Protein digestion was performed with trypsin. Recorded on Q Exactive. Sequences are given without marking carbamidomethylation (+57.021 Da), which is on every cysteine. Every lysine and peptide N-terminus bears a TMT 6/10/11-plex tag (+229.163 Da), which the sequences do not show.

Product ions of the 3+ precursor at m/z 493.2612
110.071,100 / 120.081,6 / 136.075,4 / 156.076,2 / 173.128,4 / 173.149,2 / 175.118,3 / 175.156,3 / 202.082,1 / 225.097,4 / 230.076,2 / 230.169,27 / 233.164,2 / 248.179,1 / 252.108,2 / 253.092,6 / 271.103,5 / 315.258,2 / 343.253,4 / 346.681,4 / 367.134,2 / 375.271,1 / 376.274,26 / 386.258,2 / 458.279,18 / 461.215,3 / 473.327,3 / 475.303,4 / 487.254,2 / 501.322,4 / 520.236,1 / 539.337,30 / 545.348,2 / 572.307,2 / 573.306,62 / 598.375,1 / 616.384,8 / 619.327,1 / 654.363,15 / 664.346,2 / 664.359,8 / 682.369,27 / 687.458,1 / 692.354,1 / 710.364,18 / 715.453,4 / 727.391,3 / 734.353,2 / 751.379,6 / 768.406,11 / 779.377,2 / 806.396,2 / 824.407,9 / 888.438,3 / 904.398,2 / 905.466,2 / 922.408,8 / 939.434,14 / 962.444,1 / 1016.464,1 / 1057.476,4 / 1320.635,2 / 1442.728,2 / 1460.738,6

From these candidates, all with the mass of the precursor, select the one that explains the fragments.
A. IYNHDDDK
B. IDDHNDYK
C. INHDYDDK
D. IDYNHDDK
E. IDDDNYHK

B: IDDHNDYK.

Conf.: very strong, 99%
Annotated peaks: 110.07 is imm H | 136.08 is imm Y | 202.08 is int. ND-CO | 225.10 is int. DH-CO | 230.08 is int. ND | 230.17 is intact tag | 252.11 is int. HN | 253.09 is int. DH | 315.26 is a1 | 343.25 is b1 | 346.68 is b4-H2O++ | 367.13 is int. DHN | 376.27 is y1 | 458.28 is b2 | 461.22 is b6-H2O++ | 487.25 is parent-H2O+++ | 539.34 is y2 | 573.31 is b3 | 654.36 is y3 | 682.37 is a4 | 692.35 is b4-H2O | 710.36 is b4 | 751.38 is y4-NH3 | 768.41 is y4 | 806.40 is b5-H2O | 824.41 is b5 | 888.44 is y5-NH3 | 905.47 is y5 | 922.41 is b6-NH3 | 939.43 is b6